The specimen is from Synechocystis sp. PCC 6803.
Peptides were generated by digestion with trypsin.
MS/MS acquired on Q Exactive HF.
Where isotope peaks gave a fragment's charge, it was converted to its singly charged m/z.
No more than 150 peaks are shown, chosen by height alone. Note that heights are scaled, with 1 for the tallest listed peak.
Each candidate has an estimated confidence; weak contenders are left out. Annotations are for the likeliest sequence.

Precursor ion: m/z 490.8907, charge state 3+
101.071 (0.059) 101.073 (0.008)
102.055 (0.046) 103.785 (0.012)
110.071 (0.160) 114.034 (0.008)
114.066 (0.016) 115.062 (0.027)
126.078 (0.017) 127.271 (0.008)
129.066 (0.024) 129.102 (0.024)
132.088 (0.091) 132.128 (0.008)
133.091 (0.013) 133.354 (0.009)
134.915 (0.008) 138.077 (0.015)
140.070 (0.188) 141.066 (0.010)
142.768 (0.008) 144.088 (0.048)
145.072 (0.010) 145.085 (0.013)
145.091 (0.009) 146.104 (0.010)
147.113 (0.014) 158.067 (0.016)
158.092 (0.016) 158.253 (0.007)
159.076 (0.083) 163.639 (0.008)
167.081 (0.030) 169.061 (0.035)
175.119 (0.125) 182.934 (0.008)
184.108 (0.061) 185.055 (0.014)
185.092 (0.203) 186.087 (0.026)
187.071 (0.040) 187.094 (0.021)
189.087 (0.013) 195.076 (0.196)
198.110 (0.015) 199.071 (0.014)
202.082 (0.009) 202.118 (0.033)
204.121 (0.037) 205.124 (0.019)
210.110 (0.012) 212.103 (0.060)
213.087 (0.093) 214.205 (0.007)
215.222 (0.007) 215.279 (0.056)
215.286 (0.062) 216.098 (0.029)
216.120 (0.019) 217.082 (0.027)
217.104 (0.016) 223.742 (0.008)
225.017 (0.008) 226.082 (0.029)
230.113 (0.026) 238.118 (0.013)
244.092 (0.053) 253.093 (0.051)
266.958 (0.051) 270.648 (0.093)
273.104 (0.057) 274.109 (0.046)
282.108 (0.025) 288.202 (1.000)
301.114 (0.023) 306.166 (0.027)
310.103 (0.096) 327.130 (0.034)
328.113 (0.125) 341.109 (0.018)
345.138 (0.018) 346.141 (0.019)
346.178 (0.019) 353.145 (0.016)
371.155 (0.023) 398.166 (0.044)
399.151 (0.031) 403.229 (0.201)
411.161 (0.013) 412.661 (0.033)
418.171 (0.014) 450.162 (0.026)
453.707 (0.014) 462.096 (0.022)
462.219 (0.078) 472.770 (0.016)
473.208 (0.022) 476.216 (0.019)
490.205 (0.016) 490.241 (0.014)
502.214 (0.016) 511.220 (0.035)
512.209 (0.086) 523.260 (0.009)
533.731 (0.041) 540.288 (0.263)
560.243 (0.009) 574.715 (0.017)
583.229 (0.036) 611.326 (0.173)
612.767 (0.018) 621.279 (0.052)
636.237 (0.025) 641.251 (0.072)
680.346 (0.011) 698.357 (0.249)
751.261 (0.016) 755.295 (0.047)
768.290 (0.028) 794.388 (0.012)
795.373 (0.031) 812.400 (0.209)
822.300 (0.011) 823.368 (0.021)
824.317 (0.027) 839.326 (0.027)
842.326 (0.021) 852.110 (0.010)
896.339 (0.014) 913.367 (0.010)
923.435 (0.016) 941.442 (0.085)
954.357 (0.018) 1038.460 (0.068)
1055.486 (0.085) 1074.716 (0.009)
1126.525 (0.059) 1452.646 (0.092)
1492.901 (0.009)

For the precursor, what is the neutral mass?
1469.650 Da, found by subtracting 1.00728 from the m/z and multiplying the difference by 3.

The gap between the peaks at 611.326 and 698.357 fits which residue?
Observed difference: 87.031. Matching residue: serine (S). Residue mass: 87.032.

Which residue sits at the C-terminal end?
Arginine [R].

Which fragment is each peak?
- y1 +R, 175.119
- y2 +I, 288.202
- y3 +D, 403.229
- y3^2+, 202.118
- y4 +H, 540.288
- y4^2+, 270.648
- y5 +A, 611.326
- y5^2+, 306.166
- y6 +S, 698.357
- y7 +N, 812.400
- y8 +E, 941.442
- y9 +N, 1055.486
- y10 +A, 1126.525
- y11^2+ +D, 621.279
- b2 +QT, 230.113
- b3 +D, 345.138
- y1-NH3, 158.092
- y4-NH3, 523.260
- y6-H2O, 680.346
- y7-H2O, 794.388
- y7-NH3, 795.373
- y8-H2O, 923.435
- y8-H2O^2+, 462.219
- y9-NH3, 1038.460
- y11-NH3^2+, 612.767
- b2-H2O, 212.103
- b2-NH3, 213.087
- b3-H2O, 327.130
- b3-NH3, 328.113
- b4-H2O, 398.166
- b4-NH3, 399.151
- b5-H2O, 512.209
- b6-H2O, 641.251
- b7-H2O, 755.295
- b8-H2O, 842.326
- b9-H2O, 913.367
- b11-H2O^2+, 583.229
- a1, 101.071
- int SA-H2O, 141.066
- int SA, 159.076
- int AN, 186.087
- int DA, 187.071
- int TD-CO, 189.087
- int TD-H2O, 199.071
- int NS, 202.082
- int NE-CO, 216.098
- int TD, 217.082
- int NE-H2O, 226.082
- int NE, 244.092
- int HD, 253.093
- int DAN, 301.114
- int SAHD, 411.161
- E immonium, 102.055
- H immonium, 110.071

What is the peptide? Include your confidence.
QTDANENSAHDIR
Assignment confidence: very strong, 99%

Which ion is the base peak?
Peak m/z 288.202 -> y2: the last 2 residues (IR), charge 1+.

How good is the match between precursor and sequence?
Calculated m/z 490.8904 implies an error of +0.5 ppm.

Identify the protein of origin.
Phycobilisome 8.9 kDa linker polypeptide, phycocyanin-associated, rod (cpcD, P73202), residues 29 to 41.

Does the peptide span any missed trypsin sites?
Missed sites: 0.